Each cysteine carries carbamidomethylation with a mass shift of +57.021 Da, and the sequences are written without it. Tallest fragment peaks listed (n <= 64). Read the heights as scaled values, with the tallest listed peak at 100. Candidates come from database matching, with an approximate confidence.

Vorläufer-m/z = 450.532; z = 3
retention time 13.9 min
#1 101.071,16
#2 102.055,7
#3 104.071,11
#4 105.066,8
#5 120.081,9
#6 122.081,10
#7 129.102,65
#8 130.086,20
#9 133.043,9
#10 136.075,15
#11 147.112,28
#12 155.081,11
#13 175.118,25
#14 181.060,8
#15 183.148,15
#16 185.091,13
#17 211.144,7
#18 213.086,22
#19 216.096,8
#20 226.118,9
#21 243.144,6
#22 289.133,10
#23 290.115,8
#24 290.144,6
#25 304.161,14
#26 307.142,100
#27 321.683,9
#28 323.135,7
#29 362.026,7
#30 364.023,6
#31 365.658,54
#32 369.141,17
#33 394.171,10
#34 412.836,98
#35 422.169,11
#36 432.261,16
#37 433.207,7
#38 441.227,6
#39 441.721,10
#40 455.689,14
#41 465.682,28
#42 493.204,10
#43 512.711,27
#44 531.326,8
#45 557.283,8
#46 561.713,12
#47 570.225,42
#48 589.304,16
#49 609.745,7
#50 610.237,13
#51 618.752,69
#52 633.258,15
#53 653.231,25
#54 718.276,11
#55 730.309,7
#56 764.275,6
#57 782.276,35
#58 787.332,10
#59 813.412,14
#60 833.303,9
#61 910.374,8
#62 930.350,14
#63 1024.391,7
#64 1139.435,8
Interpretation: LPDNKECADCK [near certain]
PTMs: only the fixed ones
Share of listed intensity explained: 61%
Bonds covered: 10 of 10
Precursor neutral mass: 1348.574 Da
Order not shown by the fragments: none
Peak annotations: {"307.142": "y(2)", "412.836": "y(10)+++", "618.752": "y(10)++", "129.102": "y(1)-H2O", "570.225": "y(9)++", "782.276": "y(6)", "147.112": "y(1)", "512.711": "y(8)++", "653.231": "y(5)", "213.086": "PD internal", "130.086": "y(1)-NH3", "183.148": "a(2)", "455.689": "y(7)++", "610.237": "y(10)-NH3++", "185.091": "PD-CO internal", "561.713": "y(9)-NH3++", "422.169": "y(3)", "493.204": "y(4)", "289.133": "y(2)-H2O", "133.043": "imm. C(cam)", "290.115": "y(2)-NH3", "910.374": "y(7)", "1139.435": "y(9)", "102.055": "imm. E", "609.745": "y(10)-H2O++", "211.144": "b(2)", "764.275": "y(6)-H2O", "243.144": "NK internal"}

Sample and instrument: The sample is from Marchantia polymorpha. Conditions of this sample: run type: fraction series; material: thallus with rhizoids; pooled conditions: Tak-1, Tak-2, Mpfer-1, Mpmri-1; extract: strong cation exchange fractionation; fraction: SCX fraction 6. The enzyme used for digestion was trypsin. Run on Q Exactive Plus, fragmented with HCD.